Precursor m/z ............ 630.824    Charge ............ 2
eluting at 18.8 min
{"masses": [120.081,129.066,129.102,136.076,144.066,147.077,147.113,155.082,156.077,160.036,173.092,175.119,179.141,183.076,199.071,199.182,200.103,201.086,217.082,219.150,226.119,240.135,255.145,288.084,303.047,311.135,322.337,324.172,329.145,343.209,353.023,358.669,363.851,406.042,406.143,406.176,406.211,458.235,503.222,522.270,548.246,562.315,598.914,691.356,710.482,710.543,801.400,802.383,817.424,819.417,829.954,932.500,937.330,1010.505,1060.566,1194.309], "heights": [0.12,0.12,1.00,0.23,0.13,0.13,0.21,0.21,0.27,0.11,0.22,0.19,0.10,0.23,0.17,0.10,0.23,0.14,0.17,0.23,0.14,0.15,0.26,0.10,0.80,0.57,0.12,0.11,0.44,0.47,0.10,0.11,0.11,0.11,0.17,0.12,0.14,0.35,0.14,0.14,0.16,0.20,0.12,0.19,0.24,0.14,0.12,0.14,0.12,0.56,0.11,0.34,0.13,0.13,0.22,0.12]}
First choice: EAQIQEMRQK
Match confidence: 99%
Mods: none | Monoisotopic mass: 1259.6292 Da | Intensity explained: 39% | Cleavages seen: 6 of 9 | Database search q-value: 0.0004 | Peptide ends: one end was not made by the enzyme | Order not fixed by the main ion series: E1-A2, M7-Q9
Fragment annotation: 147.113 y1, 562.315 y4, 691.356 y5, 819.417 y6, 932.500 y7, 1060.566 y8, 201.086 b2, 329.145 b3, 129.102 y1-H2O, 801.400 y6-H2O, 802.383 y6-NH3, 522.270 y8-NH3++, 183.076 b2-H2O, 311.135 b3-H2O, 173.092 a2

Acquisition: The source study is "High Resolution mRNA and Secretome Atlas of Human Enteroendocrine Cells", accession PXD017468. This one is from Homo sapiens. Proteins were cut into peptides with trypsin. Spectra were acquired by HCD fragmentation; the instrument was Q Exactive HF.